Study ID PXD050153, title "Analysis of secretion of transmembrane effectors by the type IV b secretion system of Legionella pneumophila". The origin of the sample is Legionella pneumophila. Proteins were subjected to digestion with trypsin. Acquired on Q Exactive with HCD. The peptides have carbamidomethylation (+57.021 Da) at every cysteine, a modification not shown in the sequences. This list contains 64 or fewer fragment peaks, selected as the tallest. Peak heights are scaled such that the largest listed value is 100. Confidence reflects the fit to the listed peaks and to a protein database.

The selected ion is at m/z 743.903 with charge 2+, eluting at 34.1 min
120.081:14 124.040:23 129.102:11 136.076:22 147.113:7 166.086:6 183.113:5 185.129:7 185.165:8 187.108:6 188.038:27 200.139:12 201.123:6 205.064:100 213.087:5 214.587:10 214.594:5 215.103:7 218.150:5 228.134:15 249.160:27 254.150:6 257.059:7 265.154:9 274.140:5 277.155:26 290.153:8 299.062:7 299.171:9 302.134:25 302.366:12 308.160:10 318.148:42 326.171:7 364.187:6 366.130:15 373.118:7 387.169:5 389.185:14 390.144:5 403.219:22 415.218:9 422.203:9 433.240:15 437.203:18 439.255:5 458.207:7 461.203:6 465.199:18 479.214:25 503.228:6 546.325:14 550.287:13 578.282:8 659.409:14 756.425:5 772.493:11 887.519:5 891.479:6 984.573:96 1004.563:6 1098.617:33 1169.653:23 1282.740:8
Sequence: GM[Oxidation]IANPDILLNTAK
Match probability: 99%
Other contenders: none in contention
Modifications: oxidation on M2; Formula: C64H111N17O21S; Calculated monoisotopic mass: 1485.7861 Da; Stretches of unproven order: G1-M2, N11-T12
Matched peaks: 205.064 is b2, 984.573 is y9, 318.148 is b3, 1098.617 is y10, 1169.653 is y11, 433.240 is y4, 228.134 is int(LN), 546.325 is y5, 659.409 is y6, 389.185 is b4, 200.139 is y2-H2O, 129.102 is y1-H2O, 772.493 is y7, 299.171 is int(IAN), 290.153 is a3, 1282.740 is y12, 326.171 is int(PDI), 185.129 is int(IA), 147.113 is y1, 254.150 is b3-CH4SO, 201.123 is y2-NH3, 503.228 is b5, 213.087 is int(PD), 439.255 is int(PDIL), 218.150 is y2, 887.519 is y8